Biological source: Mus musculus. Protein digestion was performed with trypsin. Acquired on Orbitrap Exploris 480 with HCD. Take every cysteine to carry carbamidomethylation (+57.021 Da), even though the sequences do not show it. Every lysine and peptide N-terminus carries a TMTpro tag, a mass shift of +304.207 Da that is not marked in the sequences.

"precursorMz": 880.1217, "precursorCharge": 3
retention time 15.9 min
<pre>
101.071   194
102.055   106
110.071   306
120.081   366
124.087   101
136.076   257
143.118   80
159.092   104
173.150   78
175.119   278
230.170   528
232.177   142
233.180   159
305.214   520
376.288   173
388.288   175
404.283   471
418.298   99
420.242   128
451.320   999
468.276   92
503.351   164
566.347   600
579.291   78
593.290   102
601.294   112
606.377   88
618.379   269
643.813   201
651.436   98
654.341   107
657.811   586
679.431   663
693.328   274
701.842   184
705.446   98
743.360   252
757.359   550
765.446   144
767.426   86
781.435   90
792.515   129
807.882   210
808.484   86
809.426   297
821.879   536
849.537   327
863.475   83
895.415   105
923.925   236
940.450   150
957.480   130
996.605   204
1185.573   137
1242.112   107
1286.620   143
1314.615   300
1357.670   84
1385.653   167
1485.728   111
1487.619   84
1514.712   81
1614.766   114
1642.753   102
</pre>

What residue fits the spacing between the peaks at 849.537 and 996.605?
The gap comes to 147.068. The residue that fits is phenylalanine (F), residue mass 147.068.

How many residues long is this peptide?
17 residues.

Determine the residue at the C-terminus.
K, that is, lysine.

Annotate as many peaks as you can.
451.320 → y1
566.347 → y2
679.431 → y3
792.515 → y4
849.537 → y5
996.605 → y6
420.242 → b1
957.480 → b5
1185.573 → b7
593.290 → b7++
1314.615 → b8
657.811 → b8++
1385.653 → b9
693.328 → b9++
757.359 → b10++
1642.753 → b11
821.879 → b11++
895.415 → b12++
923.925 → b13++
940.450 → b5-NH3
1286.620 → a8
1614.766 → a11
101.071 → Imm-Q
102.055 → Imm-E
120.081 → Imm-F
136.076 → Imm-Y
305.214 → intact tag

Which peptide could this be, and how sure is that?
DRYMSPMEAQEFGILDK
Confidence: 0.99

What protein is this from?
ATP-dependent Clp protease proteolytic subunit, mitochondrial (Clpp, O88696), residues 223 to 239.

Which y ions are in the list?
y1, y2, y3, y4, y5 and y6.

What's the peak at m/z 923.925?
m/z: 923.925 | Ion: b13++ | Description: the first 13 residues (DRYMSPMEAQEFG), charge 2+